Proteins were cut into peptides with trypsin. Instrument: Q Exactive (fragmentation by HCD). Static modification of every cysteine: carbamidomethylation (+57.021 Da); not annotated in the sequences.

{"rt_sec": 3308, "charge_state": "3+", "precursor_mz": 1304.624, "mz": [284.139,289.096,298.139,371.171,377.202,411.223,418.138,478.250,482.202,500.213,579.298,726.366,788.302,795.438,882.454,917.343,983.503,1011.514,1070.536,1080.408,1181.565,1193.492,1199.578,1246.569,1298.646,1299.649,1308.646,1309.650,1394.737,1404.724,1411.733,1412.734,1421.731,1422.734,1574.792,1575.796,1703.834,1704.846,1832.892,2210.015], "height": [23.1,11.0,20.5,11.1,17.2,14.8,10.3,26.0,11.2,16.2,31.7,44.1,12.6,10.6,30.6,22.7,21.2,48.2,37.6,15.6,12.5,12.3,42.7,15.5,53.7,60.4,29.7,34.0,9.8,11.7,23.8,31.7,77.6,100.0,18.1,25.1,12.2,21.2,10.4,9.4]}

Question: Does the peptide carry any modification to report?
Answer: Nope.

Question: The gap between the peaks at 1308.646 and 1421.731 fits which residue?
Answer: A difference of 113.085 is observed; it matches leucine or isoleucine (L/I), residue mass 113.084.

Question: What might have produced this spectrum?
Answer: KISVYGFTDPAEIPWSECGAEYIVESTGVFTTTEK
Chance of being right: 99%

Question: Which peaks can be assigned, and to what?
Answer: 1422.734 (b13 isotope), 1421.731 (b13), 1299.649 (y12 isotope), 1298.646 (y12), 1011.514 (b9), 726.366 (y6), 1199.578 (y11), 1070.536 (y10), 1309.650 (b12 isotope), 579.298 (y5), 1412.734 (y13 isotope), 882.454 (y8), 1308.646 (b12), 478.250 (y4), 1575.796 (y14 isotope), 1411.733 (y13), 284.139 (int(PW)), 983.503 (y9), 1704.846 (b15), 298.139 (int(PAE)), 1574.792 (y14), 377.202 (y3), 500.213 (int(PWSE)), 411.223 (int(PAEI)), 1181.565 (y11-H2O), 1703.834 (y15), 371.171 (int(PWS)), 289.096 (int(CGA)), 795.438 (b7), 418.138 (int(ECGA))

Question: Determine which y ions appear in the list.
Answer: y3, y4, y5, y6, y8, y9, y10, y11, y12, y13, y14 and y15.

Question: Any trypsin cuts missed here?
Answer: Missed cleavages: 1; C-terminal to K1.